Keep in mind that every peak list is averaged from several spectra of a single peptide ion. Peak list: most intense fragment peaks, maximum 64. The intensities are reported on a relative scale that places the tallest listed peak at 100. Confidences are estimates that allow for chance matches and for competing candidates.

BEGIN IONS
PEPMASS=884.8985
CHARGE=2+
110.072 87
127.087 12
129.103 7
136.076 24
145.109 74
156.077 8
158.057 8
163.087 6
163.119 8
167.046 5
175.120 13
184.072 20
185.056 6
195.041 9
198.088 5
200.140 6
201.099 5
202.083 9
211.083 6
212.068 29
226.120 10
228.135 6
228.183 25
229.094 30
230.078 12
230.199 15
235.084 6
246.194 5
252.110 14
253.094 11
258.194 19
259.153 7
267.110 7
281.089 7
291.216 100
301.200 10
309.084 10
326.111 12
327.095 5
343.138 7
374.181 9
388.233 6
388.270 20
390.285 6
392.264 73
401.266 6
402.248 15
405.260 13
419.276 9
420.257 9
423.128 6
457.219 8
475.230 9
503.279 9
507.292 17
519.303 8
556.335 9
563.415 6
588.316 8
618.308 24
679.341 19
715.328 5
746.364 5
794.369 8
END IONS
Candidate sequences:
* [iTRAQ4plex]-LMNDQNDDGDDTK[iTRAQ4plex] 99%
Chemical formula: C64[13C]6H113N19[15N]2O30S; Intensity explained: 37%; Order not shown by the fragments: M2-N3, N6-D7, G9-D10
Assignments: y1 = 291.216, whole tag = 145.109, y2 = 392.264, b4 = 618.308, b1 = 258.194, y5 = 679.341, y3 = 507.292, a1 = 230.199, b3 = 503.279, y6 = 794.369, b5 = 746.364

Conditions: The sample was prepared from Plasmodium falciparum. Fragmentation was carried out by HCD.